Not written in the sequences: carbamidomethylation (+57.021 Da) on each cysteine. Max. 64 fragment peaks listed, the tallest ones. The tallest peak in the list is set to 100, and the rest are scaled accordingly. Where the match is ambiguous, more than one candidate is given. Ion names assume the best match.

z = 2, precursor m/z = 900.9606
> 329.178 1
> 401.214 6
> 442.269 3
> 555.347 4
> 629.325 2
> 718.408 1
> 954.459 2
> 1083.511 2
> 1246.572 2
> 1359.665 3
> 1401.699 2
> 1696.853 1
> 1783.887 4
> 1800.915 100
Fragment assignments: 401.214 [y3], 629.325 [y5], 954.459 [y8], 1083.511 [y9], 1246.572 [y10], 1359.665 [y11], 329.178 [b2], 442.269 [b3], 555.347 [b4], 718.408 [b5], 1800.915 [precursor]
Candidate sequences:
1) NK[hydroxyisobutyryl]ILYESTHLDPER (probable)
Modified residues: hydroxyisobutyrylation on K2 | Elemental formula: C79H125N21O27 | Error: +0.7 ppm | Cleavages seen: 7 of 13 | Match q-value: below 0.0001 | Protein's organism: Mus musculus | Order not fixed by the main ion series: N1-K2, S7-H9, L10-D11, P12-R14

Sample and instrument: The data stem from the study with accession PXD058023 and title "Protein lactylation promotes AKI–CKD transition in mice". The sample comes from Mus musculus. The sample: material: kidney. Peptides were generated by digestion with trypsin. Spectra were acquired on timsTOF Pro. Charge deconvolution was applied to those fragments whose charge was readable.